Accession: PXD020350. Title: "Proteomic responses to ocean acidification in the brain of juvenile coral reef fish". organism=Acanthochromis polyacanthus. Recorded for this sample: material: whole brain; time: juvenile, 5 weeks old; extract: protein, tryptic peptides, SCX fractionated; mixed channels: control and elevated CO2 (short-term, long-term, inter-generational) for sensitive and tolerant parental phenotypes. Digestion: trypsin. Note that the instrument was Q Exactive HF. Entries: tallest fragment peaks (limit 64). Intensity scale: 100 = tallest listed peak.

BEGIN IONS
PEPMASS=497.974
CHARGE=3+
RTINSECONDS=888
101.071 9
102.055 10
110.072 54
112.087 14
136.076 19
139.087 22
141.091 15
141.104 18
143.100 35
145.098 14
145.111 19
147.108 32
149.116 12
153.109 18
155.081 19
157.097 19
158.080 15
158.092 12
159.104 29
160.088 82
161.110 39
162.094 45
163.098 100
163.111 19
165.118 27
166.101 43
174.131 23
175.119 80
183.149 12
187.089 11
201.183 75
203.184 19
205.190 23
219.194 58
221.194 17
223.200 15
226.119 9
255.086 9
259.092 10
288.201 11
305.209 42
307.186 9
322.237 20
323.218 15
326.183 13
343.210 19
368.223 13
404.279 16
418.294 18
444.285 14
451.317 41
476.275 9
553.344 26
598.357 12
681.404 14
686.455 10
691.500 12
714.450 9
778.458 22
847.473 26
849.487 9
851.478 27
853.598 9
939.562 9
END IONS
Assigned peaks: y1 175.119, y3 343.210, y5 553.344, y7 681.404, y8 778.458, b4 714.450, b7 939.562, y1-NH3 158.092, y3-NH3 326.183, b3-NH3 598.357, Imm-R-NH3 112.087
Interpretation: [iTRAQ8plex]-RPGVPGAPLPAR
P(correct): 90%
Monoisotopic mass: 1490.8988 Da
Intensity explained: 15%
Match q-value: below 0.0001
Protein match: Disco-interacting protein 2 homolog B-A-like (A0A3Q1HZ64)
Protein positions: 675-686
Organism: Acanthochromis polyacanthus